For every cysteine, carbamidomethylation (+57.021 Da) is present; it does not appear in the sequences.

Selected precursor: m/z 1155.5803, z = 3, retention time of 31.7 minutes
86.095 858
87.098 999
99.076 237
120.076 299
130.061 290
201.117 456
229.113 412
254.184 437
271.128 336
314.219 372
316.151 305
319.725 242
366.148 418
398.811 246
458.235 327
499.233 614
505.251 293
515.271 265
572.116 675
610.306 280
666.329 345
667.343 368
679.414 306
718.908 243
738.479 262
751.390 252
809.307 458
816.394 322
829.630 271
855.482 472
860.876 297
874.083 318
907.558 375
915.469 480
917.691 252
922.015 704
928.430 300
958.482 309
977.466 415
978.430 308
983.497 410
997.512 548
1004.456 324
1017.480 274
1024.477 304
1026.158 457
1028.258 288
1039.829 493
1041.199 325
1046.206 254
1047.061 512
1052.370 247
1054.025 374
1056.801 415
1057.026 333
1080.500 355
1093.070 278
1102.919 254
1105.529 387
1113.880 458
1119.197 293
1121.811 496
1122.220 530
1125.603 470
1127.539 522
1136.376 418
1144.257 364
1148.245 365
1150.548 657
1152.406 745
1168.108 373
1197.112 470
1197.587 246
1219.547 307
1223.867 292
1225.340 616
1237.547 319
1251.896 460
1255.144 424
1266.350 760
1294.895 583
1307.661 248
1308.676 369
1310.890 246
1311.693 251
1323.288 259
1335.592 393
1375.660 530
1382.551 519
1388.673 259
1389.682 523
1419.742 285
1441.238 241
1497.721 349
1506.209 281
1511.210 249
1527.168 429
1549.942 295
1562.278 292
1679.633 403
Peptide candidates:
1. LDLDSDGQLDFQEFLNLIGGLAIACHDSFIK	0.60
Peak identities: 86.10 is imm(L/I), 1197.11 is y21++, 977.47 is y8, 1219.55 is b11, 1562.28 is y28++, 1388.67 is y13, 751.39 is y14++

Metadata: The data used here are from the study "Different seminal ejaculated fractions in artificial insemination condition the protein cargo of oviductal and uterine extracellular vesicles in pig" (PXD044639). Taxonomy: Sus scrofa domesticus. Conditions of this sample: strain: Large White x Landrace crossbred sows; time: day 6 after onset of estrus or insemination; method: Agilent 6550 Q-TOF, reversed-phase C18, positive ESI, auto MS/MS. Digestion: trypsin. Fragmentation type: CID.